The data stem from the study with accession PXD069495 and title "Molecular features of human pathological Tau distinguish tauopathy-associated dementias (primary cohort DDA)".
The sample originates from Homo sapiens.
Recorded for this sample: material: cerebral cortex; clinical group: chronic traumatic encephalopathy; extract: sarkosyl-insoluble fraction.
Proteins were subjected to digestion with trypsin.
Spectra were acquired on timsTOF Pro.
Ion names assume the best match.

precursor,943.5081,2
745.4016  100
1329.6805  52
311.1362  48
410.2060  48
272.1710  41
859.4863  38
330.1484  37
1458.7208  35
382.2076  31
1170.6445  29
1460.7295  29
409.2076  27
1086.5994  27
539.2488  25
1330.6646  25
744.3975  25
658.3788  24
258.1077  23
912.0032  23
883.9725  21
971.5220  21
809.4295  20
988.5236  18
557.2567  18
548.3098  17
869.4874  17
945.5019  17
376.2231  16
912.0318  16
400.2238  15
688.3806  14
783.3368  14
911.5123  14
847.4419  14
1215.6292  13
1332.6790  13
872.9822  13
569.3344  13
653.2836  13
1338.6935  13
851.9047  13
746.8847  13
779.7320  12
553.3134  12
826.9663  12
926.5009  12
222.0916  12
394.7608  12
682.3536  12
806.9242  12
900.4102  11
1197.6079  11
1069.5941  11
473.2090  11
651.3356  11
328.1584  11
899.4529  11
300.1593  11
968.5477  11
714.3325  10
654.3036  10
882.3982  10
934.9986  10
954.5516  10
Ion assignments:
376.2231: y3
548.3098: y5
869.4874: y8
968.5477: y9
1069.5941: y10
1170.6445: y11
744.3975: y14²⁺
569.3344: b6
1338.6935: b13
746.8847: b15-H2O²⁺
911.5123: parent-CH4SO²⁺
934.9986: parent-NH3²⁺
Call: GIVEGLM(ox)TTVHAITATQK
Est. probability: 65%